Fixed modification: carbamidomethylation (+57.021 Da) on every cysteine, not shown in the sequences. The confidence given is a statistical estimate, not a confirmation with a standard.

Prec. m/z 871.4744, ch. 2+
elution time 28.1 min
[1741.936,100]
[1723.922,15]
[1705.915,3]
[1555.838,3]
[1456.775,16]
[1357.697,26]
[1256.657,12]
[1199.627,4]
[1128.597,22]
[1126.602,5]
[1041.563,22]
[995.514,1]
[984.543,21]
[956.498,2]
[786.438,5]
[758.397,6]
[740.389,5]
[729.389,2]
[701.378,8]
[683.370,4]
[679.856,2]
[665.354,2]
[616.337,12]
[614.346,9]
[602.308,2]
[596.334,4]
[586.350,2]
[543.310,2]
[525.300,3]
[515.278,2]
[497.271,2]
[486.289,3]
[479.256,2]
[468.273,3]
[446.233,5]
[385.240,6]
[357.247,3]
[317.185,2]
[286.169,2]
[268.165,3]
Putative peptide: VSVVTGASGPTGIGIEAAR
Match confidence: confident, 99%
Calculated monoisotopic mass: 1740.9370 Da
Mass error: -1.6 ppm
Explained intensity: 89%
Cleavages seen: 11 of 18
Protein match: NADP-dependent mannitol dehydrogenase (PDIGIT_LOCUS2583, A0A9W4U528)
Position in protein: 21-39
Taxon: Periconia digitata
Residues whose order the peaks leave open: V1-S2, P10-T11, G12-I13, G14-I15, E16-R19
Annotated peaks:
- 446.233: y4+
- 616.337: y6+
- 786.438: y8+
- 984.543: y10+
- 1041.563: y11+
- 1128.597: y12+
- 1199.627: y13+
- 1256.657: y14+
- 1357.697: y15+
- 1456.775: y16+
- 1555.838: y17+
- 385.240: b4+
- 486.289: b5+
- 543.310: b6+
- 614.346: b7+
- 701.378: b8+
- 758.397: b9+
- 956.498: b11+
- 1126.602: b13+
- 268.165: b3-H2O+
- 525.300: b6-H2O+
- 596.334: b7-H2O+
- 683.370: b8-H2O+
- 740.389: b9-H2O+
- 995.514: b12-H2O+
- 357.247: a4+
- 586.350: a7+
- 1741.936: p+

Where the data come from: Sample origin: Periconia digitata. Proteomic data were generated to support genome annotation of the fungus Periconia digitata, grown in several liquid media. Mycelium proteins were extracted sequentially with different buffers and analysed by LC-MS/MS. Sample details: strain: Y3 (CNCM I-4278); material: mycelium. For digestion, trypsin was used. Note that the instrument was timsTOF Pro.